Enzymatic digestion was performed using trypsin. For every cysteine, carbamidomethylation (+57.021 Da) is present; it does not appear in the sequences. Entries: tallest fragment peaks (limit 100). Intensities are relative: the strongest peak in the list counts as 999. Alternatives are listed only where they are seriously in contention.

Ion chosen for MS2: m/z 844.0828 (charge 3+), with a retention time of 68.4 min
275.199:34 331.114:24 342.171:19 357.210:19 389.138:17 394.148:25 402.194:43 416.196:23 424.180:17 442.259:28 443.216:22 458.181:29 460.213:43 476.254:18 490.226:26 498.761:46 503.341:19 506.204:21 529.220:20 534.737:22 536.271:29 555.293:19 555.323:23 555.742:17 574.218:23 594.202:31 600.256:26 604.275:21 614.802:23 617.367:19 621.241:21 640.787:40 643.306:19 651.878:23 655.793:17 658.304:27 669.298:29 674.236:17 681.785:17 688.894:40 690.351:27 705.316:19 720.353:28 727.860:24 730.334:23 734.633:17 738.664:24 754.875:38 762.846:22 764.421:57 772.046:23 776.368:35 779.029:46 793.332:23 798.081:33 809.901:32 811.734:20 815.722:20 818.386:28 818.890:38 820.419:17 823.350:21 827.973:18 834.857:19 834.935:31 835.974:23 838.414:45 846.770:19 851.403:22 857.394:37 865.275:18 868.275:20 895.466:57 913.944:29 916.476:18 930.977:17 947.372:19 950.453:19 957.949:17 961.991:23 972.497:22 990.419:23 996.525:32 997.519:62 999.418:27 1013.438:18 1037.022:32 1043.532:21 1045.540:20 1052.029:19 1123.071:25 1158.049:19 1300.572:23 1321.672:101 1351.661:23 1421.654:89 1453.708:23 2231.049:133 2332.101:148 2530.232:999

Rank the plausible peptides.
VVTCMIFKDDPDITMFDLNKK (99%)

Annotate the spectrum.
490.226 -> internal-FDLN, 498.761 -> y8++, 617.367 -> y5, 764.421 -> y6, 776.368 -> y13++, 818.386 -> b14++, 818.890 -> b14++ iso1, 838.414 -> parent-NH3+++, 851.403 -> b7, 895.466 -> y7, 913.944 -> y15++, 961.991 -> y16-NH3++, 996.525 -> y8, 1158.049 -> y19-NH3++, 1321.672 -> y11, 1421.654 -> b12, 2231.049 -> y18, 2332.101 -> y19, 2530.232 -> parent